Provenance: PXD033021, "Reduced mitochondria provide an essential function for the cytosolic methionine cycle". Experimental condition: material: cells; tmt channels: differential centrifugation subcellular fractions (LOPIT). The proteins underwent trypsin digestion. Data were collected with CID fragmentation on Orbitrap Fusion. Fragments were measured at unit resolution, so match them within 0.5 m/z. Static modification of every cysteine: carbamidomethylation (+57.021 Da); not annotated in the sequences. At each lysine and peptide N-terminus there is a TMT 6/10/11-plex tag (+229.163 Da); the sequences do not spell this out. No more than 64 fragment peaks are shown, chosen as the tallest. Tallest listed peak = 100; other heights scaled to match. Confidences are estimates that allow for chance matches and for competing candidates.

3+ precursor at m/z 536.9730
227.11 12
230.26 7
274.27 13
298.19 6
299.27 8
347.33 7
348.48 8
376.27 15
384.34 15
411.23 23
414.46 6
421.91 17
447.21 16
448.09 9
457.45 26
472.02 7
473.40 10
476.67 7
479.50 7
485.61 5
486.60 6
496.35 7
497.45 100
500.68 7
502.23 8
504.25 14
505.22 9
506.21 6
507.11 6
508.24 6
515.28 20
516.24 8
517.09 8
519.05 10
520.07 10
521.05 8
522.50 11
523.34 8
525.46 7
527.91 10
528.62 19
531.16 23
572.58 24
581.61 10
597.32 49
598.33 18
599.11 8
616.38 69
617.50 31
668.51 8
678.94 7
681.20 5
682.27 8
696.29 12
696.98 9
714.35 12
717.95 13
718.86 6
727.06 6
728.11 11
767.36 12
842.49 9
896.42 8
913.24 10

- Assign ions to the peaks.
  274.27 = y2; 299.27 = y4++; 384.34 = y6++; 411.23 = y3; 421.91 = b6++; 457.45 = b7++; 497.45 = y8++; 515.28 = b3; 516.24 = b3 iso1; 531.16 = parent-H2O+++; 597.32 = y4; 616.38 = b4; 617.50 = b4 iso1; 668.51 = b10++; 696.29 = y5; 717.95 = b11++; 767.36 = y6; 842.49 = b6; 896.42 = y7

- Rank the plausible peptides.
  ATLTPEAVWHVR 99%